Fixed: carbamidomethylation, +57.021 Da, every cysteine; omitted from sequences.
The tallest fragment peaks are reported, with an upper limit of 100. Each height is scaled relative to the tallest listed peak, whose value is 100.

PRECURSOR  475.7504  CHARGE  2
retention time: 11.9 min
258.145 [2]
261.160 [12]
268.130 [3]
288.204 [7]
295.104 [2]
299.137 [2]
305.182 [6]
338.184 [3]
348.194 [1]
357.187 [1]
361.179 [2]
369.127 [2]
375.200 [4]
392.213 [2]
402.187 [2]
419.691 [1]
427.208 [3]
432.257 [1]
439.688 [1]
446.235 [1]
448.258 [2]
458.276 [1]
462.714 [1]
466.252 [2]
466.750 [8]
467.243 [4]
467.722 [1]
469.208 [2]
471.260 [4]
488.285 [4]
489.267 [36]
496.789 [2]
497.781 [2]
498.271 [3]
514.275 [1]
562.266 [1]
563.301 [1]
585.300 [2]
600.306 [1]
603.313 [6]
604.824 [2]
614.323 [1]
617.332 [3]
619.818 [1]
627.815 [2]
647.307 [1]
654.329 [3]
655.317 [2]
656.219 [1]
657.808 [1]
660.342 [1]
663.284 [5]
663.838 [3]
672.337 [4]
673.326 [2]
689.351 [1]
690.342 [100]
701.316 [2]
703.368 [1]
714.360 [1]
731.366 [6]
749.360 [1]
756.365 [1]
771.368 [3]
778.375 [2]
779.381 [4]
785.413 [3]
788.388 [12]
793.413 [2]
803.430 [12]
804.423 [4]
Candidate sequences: {"FISNPSTGK": "99%"}
Calculated mass: 949.4869 Da; Precursor mass error: -0.7 ppm; Matched intensity: 61%; Backbone bonds with an ion: 6 of 8; From protein: Coenzyme A biosynthesis bifunctional protein CoaBC (coaBC, Q1D455); Location: 210-218; Residues whose order the peaks leave open: T7-K9
Annotation: {"y(3)": 305.182, "y(4)": 392.213, "y(5)": 489.267, "y(6)": 603.313, "y(7)": 690.342, "y(8)": 803.430, "b(2)": 261.160, "b(3)": 348.194, "y(5)-H2O": 471.260, "y(6)-H2O": 585.300, "y(7)-H2O": 672.337, "y(7)-NH3": 673.326, "y(8)-H2O": 785.413, "prec-H2O²⁺": 466.750, "prec-NH3²⁺": 467.243, "SNP internal": 299.137}

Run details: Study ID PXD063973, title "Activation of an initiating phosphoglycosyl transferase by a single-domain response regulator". The origin of the sample is Myxococcus xanthus DK 1622. Recorded for this sample: strain: DK1622 background; material: cells. Proteolytic enzyme: trypsin. The peptide ions were fragmented by HCD; the mass spectrometer was Orbitrap Exploris 480.